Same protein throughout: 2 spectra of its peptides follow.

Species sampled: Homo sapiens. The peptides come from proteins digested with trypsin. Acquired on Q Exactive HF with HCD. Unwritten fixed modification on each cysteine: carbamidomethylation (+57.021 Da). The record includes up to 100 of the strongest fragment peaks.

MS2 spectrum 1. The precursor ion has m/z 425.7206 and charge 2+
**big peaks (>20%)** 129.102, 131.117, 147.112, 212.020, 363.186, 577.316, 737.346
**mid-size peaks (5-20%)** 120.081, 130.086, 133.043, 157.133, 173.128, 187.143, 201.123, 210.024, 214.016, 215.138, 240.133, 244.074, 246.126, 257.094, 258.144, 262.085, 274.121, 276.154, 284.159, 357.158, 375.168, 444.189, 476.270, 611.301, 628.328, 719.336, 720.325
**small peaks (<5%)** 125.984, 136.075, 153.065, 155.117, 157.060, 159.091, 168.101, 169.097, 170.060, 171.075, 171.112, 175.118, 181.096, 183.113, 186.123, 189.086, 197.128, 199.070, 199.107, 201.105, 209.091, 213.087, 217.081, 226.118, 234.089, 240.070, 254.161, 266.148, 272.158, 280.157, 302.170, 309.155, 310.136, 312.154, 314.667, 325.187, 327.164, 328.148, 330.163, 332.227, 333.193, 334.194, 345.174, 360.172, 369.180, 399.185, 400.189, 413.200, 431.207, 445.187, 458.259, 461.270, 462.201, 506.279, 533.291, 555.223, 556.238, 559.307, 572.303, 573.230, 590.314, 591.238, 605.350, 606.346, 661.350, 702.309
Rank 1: ICTLSEK
Match confidence: 99%
Annotation: y1-H2O+ 129.102 | y1-NH3+ 130.086 | C(cam) immonium 133.043 | y1+ 147.112 | internal-LS-CO 173.128 | internal-LS-H2O 183.113 | internal-TL-CO 187.143 | internal-SE-CO 189.086 | internal-TL-H2O 197.128 | internal-SE-H2O 199.070 | internal-LS 201.123 | internal-TL 215.138 | internal-SE 217.081 | internal-CT-CO 234.089 | internal-CT-H2O 244.074 | a2+ 246.126 | y2-H2O+ 258.144 | internal-CT 262.085 | b2+ 274.121 | y2+ 276.154 | y5-H2O++ 280.157 | internal-TLS-H2O 284.159 | internal-TLS 302.170 | internal-LSE-H2O 312.154 | internal-LSE 330.163 | y3-H2O+ 345.174 | b3-H2O+ 357.158 | y6-H2O++ 360.172 | y3+ 363.186 | y6++ 369.180 | b3+ 375.168 | y4-H2O+ 458.259 | internal-CTLS 462.201 | y4+ 476.270 | y5-H2O+ 559.307 | y5+ 577.316 | y6-H2O+ 719.336 | y6-NH3+ 720.325 | y6+ 737.346

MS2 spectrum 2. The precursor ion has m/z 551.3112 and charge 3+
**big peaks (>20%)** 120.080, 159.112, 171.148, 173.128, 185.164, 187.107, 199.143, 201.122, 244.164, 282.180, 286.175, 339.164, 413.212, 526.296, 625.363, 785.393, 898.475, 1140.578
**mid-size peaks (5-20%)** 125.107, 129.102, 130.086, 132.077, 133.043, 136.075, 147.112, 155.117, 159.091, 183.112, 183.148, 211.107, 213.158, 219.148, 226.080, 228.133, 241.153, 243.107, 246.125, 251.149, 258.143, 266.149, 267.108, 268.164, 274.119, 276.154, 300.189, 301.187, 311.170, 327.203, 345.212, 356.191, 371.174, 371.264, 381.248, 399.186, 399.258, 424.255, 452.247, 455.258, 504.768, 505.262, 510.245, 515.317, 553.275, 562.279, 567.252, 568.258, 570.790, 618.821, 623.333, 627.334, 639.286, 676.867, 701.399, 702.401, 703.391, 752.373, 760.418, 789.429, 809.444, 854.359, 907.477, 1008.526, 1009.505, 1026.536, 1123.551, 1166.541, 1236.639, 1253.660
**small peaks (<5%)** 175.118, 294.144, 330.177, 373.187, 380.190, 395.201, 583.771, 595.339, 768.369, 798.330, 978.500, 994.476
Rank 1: LSVVLNQLCVLHEK
Match confidence: 99%
Annotation: y1-H2O+ 129.102 | y1-NH3+ 130.086 | C(cam) immonium 133.043 | y1+ 147.112 | internal-SV-CO 159.112 | internal-VV-CO 171.148 | a2+ 173.128 | b2-H2O+ 183.112 | internal-VL-CO 185.164 | internal-SV 187.107 | internal-VV 199.143 | b2+ 201.122 | internal-VL 213.158 | internal-LN 228.133 | internal-NQ 243.107 | internal-LC-CO 246.125 | internal-LH 251.149 | y2-H2O+ 258.143 | internal-HE 267.108 | internal-SVV-H2O 268.164 | internal-LC 274.119 | y2+ 276.154 | b3-H2O+ 282.180 | internal-SVV 286.175 | b3+ 300.189 | internal-VLN 327.203 | internal-LNQ 356.191 | a4+ 371.264 | internal-LCV 373.187 | internal-LHE 380.190 | b4-H2O+ 381.248 | y3-H2O+ 395.201 | b4+ 399.258 | y3+ 413.212 | internal-VLNQ 455.258 | y8-H2O++ 504.768 | y8-NH3++ 505.262 | internal-CVLH 510.245 | y4+ 526.296 | y9-NH3++ 562.279 | y9++ 570.790 | y10-NH3++ 618.821 | y5+ 625.363 | y10++ 627.334 | y11++ 676.867 | y6-NH3+ 768.369 | y6+ 785.393 | y7+ 898.475 | y8-H2O+ 1008.526 | y8-NH3+ 1009.505 | y8+ 1026.536 | y9-NH3+ 1123.551 | y9+ 1140.578 | y10-NH3+ 1236.639 | y10+ 1253.660

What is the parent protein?
Albumin (ALB, P02768).

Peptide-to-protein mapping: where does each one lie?
LSVVLNQLCVLHEK (477-490), ICTLSEK (537-543).

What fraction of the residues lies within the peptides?
In residues: 21 of 609, or 3%.